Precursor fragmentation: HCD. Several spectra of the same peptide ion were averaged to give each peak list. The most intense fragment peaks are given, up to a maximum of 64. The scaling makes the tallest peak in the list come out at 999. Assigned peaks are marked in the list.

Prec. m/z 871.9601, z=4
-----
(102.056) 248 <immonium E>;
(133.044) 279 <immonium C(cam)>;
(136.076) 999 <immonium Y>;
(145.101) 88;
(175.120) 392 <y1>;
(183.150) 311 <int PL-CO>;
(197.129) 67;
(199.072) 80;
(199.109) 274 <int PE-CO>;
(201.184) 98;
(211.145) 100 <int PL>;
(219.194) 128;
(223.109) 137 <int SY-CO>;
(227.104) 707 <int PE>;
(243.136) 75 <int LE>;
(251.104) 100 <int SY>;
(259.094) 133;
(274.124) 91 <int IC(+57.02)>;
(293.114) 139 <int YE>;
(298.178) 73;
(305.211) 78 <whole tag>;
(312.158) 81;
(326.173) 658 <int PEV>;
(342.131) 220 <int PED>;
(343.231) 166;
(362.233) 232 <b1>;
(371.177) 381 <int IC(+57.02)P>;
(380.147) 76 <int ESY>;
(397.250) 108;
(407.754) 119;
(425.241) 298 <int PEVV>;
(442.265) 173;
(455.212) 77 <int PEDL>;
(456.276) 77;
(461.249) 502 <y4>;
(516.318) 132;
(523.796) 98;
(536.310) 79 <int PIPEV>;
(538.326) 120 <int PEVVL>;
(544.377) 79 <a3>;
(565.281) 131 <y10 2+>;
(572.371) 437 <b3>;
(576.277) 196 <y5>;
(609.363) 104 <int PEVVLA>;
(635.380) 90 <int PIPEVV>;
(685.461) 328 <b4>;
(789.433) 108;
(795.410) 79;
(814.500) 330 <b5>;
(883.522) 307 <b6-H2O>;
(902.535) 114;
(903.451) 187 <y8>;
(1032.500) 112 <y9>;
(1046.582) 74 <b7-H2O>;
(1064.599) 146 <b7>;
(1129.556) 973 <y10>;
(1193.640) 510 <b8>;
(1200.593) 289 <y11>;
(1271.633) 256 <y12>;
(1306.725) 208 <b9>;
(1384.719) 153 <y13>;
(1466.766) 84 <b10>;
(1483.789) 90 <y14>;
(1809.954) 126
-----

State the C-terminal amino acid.
Arginine, written R.

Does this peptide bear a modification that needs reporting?
Yes, modified as follows: an iTRAQ 8-plex tag on the N-terminus and carbamidomethylation on C10.

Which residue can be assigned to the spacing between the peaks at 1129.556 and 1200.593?
The gap equals 71.037 and corresponds to alanine (A), which has a residue mass of 71.037.

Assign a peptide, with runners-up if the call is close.
(+304.21)-GPLLESYEIC(+57.02)PIPEVVLAAPEDLVDSAQR
Estimated probability: 99%

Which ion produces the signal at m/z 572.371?
Ion b3 is the peak at m/z 572.371: the first 3 residues (GPL), charge 1+.

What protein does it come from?
Hydrogenase-1 operon protein HyaF (hyaF, P19932), residues 243 to 271.

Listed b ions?
b1, b3, b4, b5, b7, b8, b9 and b10.

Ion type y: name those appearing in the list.
y1, y4, y5, y8, y9, y10, y11, y12, y13 and y14.